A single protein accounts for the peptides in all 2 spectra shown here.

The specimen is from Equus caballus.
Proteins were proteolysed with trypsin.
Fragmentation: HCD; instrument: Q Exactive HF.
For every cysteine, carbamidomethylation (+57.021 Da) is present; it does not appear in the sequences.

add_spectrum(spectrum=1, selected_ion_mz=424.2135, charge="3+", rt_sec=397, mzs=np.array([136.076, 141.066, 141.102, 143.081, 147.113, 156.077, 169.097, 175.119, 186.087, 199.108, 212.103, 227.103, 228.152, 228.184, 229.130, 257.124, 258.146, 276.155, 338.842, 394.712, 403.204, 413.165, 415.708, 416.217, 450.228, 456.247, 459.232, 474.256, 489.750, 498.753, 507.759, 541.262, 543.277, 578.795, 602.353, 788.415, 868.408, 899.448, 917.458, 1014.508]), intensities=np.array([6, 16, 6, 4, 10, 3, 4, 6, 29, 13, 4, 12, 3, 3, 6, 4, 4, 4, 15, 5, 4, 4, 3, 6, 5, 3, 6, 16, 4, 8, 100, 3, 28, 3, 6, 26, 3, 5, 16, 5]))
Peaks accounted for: 147.113 = y1; 276.155 = y2; 474.256 = y4; 602.353 = y5; 788.415 = y7; 394.712 = y7²⁺; 917.458 = y8; 459.232 = y8²⁺; 1014.508 = y9; 507.759 = y9²⁺; 543.277 = y10²⁺; 578.795 = y11²⁺; 186.087 = b3; 257.124 = b4; 258.146 = y2-H2O; 456.247 = y4-H2O; 899.448 = y8-H2O; 450.228 = y8-H2O²⁺; 498.753 = y9-H2O²⁺; 229.130 = a4; 141.102 = internal AP-CO; 143.081 = internal AA; 169.097 = internal AP; 199.108 = internal PT; 227.103 = internal PE; 413.165 = internal PEGE; 541.262 = internal PEGEK
ID: GGAAPEGEKPTEK
Reliability: 99%

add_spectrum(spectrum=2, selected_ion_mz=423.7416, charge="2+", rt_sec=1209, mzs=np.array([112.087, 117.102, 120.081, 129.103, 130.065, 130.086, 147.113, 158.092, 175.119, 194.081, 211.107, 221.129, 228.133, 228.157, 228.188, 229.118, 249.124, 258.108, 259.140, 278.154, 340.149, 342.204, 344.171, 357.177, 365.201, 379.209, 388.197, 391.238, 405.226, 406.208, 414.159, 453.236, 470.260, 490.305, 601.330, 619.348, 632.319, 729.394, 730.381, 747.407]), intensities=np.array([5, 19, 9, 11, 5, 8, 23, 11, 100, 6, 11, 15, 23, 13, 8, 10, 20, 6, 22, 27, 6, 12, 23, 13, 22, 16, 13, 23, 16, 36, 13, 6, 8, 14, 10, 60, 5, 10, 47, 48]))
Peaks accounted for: 147.113 = y1; 278.154 = y2; 391.238 = y3; 490.305 = y4; 619.348 = y5; 747.407 = y6; 228.133 = b2; 357.177 = b3; 129.103 = y1-H2O; 130.086 = y1-NH3; 729.394 = y6-H2O; 730.381 = y6-NH3; 365.201 = y6-H2O²⁺; 211.107 = b2-NH3; 340.149 = b3-NH3; 229.118 = internal EV; 258.108 = internal QE; 342.204 = internal EVL; 470.260 = internal QEVL
ID: VQEVLMK
Reliability: 99%

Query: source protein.
Hypoxia up-regulated protein 1 (HYOU1, A0A9L0R567).

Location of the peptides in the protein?
VQEVLMK (401-407), GGAAPEGEKPTEK (652-664).

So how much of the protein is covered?
That is 20 of 1007 residues, so 2%.